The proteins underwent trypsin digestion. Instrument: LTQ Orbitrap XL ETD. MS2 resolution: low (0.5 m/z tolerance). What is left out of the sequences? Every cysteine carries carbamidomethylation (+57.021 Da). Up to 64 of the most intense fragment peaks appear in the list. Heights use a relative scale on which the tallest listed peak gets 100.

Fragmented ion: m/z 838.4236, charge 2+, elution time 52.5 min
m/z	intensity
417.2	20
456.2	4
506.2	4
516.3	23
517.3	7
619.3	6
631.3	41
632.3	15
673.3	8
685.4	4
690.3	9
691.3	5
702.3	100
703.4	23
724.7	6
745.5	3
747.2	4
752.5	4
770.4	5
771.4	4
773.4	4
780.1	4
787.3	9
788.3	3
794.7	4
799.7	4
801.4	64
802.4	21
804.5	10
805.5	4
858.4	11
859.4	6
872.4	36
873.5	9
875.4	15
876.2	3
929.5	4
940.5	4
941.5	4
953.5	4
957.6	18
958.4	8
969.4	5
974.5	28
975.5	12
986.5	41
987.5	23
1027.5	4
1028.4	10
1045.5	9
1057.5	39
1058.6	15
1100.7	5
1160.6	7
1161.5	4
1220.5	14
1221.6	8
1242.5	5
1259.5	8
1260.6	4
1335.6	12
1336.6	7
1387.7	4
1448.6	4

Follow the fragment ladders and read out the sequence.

Converting the precursor at m/z 838.4236 (2+) to neutral mass gives 1674.833 Da.

y ladder from the C-terminus, baseline water + proton = 19.018:
y(n) 417.2: +398.2 = a gap of unknown composition
y(n) 516.3: +99.1 = V
y(n) 631.3: +115.0 = D
y(n) 702.3: +71.0 = A
y(n) 801.4: +99.1 = V
y(n) 872.4: +71.0 = A
y(n) 986.5: +114.1 = N
y(n) 1057.5: +71.0 = A
y(n) 1220.5: +163.0 = Y
y(n) 1335.6: +115.1 = D
y(n) 1448.6: +113.0 = L/I
Taking the last y ion from MH+ leaves 227.2 = tentatively A + R, or K/Q + V, or L/I + N, order unknown

b series (read from the N-terminus; start 1.007, a proton):
b(n) 456.2: +455.2 = a gap of unknown composition
b(n) 619.3: +163.1 = Y
b(n) 690.3: +71.0 = A
b(n) 804.5: +114.2 = N
b(n) 875.4: +70.9 = A
b(n) 974.5: +99.1 = V
b(n) 1045.5: +71.0 = A
b(n) 1160.6: +115.1 = D
b(n) 1259.5: +98.9 = V
b(n) 1387.7: +128.2 = K/Q
End of the b ladder to MH+ - H2O: 270.1 = tentatively N + R, order unknown

Sequence with mass gaps: [gap 227.2]LDYANAVADV(K/Q)[gap 270.1]. L is written for L/I.

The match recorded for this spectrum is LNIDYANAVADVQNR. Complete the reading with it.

227.2 Da is LN, whose residues add up to 227.127.
270.1 Da is NR, whose residues add up to 270.144.
Total: 1674.833 Da calculated, 1674.833 Da from the precursor.

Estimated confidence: almost certain
Assigned peaks:
y3: 417.2
b4: 456.2
y4: 516.3
y4+i: 517.3
b5: 619.3
y5: 631.3
y5+i: 632.3
b6-NH3: 673.3
y6-NH3: 685.4
b6: 690.3
y6: 702.3
y6+i: 703.4
b7-NH3: 787.3
b7-NH3+i: 788.3
y7: 801.4
y7+i: 802.4
b7: 804.5
b7+i: 805.5
b8-NH3: 858.4
b8-NH3+i: 859.4
y8: 872.4
y8+i: 873.5
b8: 875.4
b8+i: 876.2
y9-NH3: 969.4
b9: 974.5
b9+i: 975.5
y9: 986.5
y9+i: 987.5
b10-H2O: 1027.5
b10: 1045.5
y10: 1057.5
y10+i: 1058.6
b11: 1160.6
b11+i: 1161.5
y11: 1220.5
y11+i: 1221.6
b12-NH3: 1242.5
b12: 1259.5
b12+i: 1260.6
y12: 1335.6
y12+i: 1336.6
b13: 1387.7
y13: 1448.6